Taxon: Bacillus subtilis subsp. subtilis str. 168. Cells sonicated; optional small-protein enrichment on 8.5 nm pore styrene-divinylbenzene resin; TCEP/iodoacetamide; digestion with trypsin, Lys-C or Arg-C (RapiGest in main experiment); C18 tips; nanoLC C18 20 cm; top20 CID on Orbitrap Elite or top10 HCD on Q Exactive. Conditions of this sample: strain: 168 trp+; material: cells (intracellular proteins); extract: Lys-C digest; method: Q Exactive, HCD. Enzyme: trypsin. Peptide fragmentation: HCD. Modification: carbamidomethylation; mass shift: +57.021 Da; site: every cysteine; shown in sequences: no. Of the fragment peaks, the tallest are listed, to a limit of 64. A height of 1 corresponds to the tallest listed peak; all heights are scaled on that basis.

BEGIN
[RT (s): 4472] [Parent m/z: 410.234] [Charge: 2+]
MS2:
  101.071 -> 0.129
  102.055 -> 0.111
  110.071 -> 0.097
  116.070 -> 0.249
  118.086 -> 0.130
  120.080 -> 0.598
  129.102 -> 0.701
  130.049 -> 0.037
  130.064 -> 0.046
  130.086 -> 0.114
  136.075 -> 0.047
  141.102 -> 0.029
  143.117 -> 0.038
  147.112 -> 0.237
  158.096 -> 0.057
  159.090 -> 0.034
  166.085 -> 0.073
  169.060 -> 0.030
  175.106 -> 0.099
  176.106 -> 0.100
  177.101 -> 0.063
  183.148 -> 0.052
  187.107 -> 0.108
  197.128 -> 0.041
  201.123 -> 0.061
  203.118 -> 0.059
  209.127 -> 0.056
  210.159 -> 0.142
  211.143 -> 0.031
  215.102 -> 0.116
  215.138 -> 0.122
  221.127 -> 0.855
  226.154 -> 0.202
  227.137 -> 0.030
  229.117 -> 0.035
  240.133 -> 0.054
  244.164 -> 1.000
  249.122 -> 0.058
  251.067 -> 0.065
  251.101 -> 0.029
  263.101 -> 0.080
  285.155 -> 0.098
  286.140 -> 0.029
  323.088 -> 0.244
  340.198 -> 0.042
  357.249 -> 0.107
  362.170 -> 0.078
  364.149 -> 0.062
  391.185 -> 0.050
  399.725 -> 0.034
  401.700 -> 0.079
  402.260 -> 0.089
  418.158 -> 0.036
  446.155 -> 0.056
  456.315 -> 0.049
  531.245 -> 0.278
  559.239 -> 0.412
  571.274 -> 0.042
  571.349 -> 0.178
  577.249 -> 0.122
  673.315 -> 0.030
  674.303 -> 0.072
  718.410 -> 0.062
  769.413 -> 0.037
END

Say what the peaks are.
120.080 is imm F, 129.102 is y1-H2O, 130.086 is y1-NH3, 147.112 is y1, 221.127 is a2, 226.154 is y2-H2O, 227.137 is y2-NH3, 244.164 is y2, 249.122 is b2, 357.249 is y3, 362.170 is int(FDV), 364.149 is b3, 456.315 is y4, 718.410 is y6

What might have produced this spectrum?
{"TFDVLPK": "99%"}

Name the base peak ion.
Peak m/z 244.164 -> y2: the last 2 residues (PK), charge 1+.

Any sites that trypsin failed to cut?
No, none.

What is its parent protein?
Small ribosomal subunit protein uS2 (rpsB, P21464), residues 125 to 131.